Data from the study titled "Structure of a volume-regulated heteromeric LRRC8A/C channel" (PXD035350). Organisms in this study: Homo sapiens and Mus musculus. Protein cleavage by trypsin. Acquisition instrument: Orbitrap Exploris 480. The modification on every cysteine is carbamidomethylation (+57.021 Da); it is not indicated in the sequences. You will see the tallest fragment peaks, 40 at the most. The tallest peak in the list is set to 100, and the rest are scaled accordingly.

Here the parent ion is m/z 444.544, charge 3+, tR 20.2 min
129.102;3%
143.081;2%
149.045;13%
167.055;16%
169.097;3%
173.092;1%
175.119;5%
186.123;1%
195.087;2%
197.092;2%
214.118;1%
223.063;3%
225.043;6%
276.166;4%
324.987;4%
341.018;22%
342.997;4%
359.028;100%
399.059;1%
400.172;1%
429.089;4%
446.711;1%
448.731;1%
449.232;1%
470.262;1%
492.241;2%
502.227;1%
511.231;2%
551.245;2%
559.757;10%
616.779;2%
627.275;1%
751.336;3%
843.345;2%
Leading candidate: VNPEREDSETR
How sure: 90%
Monoisotopic mass: 1330.6113 Da
Intensity explained: 15%
Cleavages seen: 7 of 10
Fragment ions:
129.102;3% = ?
143.081;2% = ?
149.045;13% = ?
167.055;16% = ?
169.097;3% = ?
173.092;1% = ?
175.119;5% = y1
186.123;1% = a2
195.087;2% = ?
197.092;2% = b2-NH3
214.118;1% = b2
223.063;3% = ?
225.043;6% = ?
276.166;4% = y2
324.987;4% = ?
341.018;22% = ?
342.997;4% = ?
359.028;100% = ?
399.059;1% = ?
400.172;1% = ?
429.089;4% = ?
446.711;1% = y7²⁺
448.731;1% = ?
449.232;1% = ?
470.262;1% = ?
492.241;2% = y4
502.227;1% = y8-H2O²⁺
511.231;2% = y8²⁺
551.245;2% = y9-NH3²⁺
559.757;10% = y9²⁺
616.779;2% = y10²⁺
627.275;1% = ?
751.336;3% = ?
843.345;2% = ?